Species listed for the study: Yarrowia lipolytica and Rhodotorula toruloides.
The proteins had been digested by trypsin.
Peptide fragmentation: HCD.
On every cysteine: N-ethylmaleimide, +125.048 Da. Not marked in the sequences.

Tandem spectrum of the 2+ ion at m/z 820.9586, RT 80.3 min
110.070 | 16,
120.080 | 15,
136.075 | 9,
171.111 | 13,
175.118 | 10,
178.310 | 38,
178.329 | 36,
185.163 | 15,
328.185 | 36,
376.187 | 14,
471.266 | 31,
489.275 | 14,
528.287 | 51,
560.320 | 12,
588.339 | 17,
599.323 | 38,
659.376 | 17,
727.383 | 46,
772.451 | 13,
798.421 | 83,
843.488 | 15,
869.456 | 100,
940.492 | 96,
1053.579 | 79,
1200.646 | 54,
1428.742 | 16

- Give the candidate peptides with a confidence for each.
  VIDLFLAAAQAGPQAR
Confidence in the match: high
Other possibilities: none found

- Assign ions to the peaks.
  175.118 (y1 +R) | 471.266 (y4 +PQA) | 528.287 (y5 +G) | 599.323 (y6 +A) | 727.383 (y7 +Q) | 798.421 (y8 +A) | 869.456 (y9 +A) | 940.492 (y10 +A) | 1053.579 (y11 +L) | 1200.646 (y12 +F) | 1428.742 (y14 +DL) | 328.185 (b3 +VID) | 588.339 (b5 +LF) | 772.451 (b7 +LA) | 843.488 (b8 +A) | 185.163 (a2) | 376.187 (internal-DLF) | 120.080 (imm F)

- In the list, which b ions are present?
  b3, b5, b7 and b8.

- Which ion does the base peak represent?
  At m/z 869.456: y9, corresponding to the last 9 residues (AAQAGPQAR), charge 1+.

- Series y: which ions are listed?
  y1, y4, y5, y6, y7, y8, y9, y10, y11, y12 and y14.

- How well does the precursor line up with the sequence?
  Compared with the calculated m/z (820.9596), the error amounts to -1.2 ppm.